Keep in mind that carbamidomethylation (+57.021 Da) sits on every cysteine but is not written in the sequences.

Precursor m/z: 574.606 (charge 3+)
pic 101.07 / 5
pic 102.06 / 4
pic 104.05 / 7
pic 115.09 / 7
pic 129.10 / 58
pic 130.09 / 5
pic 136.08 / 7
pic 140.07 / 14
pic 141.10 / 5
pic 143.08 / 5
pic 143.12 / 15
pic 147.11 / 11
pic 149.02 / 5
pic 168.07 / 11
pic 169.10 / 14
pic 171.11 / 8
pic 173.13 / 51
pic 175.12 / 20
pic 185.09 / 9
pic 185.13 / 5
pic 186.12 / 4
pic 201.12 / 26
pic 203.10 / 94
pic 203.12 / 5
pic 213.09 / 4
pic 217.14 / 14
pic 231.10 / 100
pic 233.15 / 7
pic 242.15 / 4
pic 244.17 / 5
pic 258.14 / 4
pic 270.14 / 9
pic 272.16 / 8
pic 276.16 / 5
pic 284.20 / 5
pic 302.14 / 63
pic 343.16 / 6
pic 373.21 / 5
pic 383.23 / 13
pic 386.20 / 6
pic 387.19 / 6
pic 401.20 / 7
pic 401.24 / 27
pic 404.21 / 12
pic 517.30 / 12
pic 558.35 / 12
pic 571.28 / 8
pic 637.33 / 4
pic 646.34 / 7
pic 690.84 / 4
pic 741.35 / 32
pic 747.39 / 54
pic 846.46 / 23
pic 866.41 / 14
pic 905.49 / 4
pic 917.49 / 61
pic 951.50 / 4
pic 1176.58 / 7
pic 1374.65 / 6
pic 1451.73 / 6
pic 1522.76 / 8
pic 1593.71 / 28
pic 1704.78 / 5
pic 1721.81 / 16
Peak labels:
immonium Q 101.07
immonium E 102.06
immonium M 104.05
b_2-NH3 169.10
y_1 175.12
b_2 186.12
y_4 558.35
y_9 1176.58
y_13 1593.71
parent 1721.81
Best hit: KGNMDETCIDQVRR
Match probability: 90%
Mods: only the fixed ones; Chemical formula: C67H116N24O25S2; Bond coverage: 5 of 13; Organism: Mus musculus

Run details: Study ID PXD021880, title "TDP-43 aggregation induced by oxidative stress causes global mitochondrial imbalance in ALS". Species of origin: Mus musculus. Enzyme used for proteolysis: trypsin. Instrument | Q Exactive HF. Note that fragments of known charge are reported as if singly charged.